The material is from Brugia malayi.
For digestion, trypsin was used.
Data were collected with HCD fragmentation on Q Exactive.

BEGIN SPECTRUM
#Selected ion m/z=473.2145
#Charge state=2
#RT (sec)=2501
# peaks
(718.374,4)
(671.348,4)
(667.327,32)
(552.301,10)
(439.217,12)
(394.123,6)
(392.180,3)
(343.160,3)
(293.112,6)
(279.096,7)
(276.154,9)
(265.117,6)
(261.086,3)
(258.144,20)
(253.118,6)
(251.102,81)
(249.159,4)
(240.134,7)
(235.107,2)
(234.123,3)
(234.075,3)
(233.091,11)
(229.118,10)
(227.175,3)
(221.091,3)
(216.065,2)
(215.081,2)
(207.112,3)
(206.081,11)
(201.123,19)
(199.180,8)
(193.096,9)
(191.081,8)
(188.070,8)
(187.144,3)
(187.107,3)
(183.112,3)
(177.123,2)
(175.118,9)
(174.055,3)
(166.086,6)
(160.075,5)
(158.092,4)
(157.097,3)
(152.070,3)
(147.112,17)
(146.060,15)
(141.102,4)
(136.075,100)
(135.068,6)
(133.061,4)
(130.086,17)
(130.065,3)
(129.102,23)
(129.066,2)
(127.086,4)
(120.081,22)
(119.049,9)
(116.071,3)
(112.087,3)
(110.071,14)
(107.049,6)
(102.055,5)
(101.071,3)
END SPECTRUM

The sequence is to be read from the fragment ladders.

Charge 2+ and m/z 473.2145 put the neutral mass of the precursor at 944.414 Da.

y series, C-terminal residue first, counted from water plus a proton (19.018):
y1 147.112: +128.094 = K
y2 276.154: +129.042 = E
y3 439.217: +163.063 = Y
y4 552.301: +113.084 = L/I
y5 667.327: +115.026 = D
Interval from the last y ion to the full peptide (MH+): 278.09 = a gap that fits D + Y, or F + M, or M + M(+15.99) (order open)

The b ladder begins at 1.007 (a proton) and is read from the N-terminus:
b2 279.096: +278.089 = a gap that fits D + Y, or M + M(+15.99) (order open)
b3 394.123: +115.027 = D

That gives [gap 278.089]DLYEK; these steps do not settle the rest. Leu and Ile weigh the same, so both are written L.

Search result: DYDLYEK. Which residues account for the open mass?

278.089: DY, 278.090 by calculation
Whole peptide: calculated 944.413 Da, measured 944.414.

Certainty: firm, 98%
Interpreted peaks: imm. Y at 136.075 | a2 at 251.102 | y5 at 667.327 | y1-H2O at 129.102 | y2-H2O at 258.144 | int(DL-CO) at 201.123 | y1-NH3 at 130.086 | y1 at 147.112 | y3 at 439.217 | y4 at 552.301 | int(DL) at 229.118 | y2 at 276.154 | b2 at 279.096 | int(YE-CO) at 265.117 | int(YE) at 293.112 | b3 at 394.123 | imm. E at 102.055 | int(YDL) at 392.180 | b2-H2O at 261.086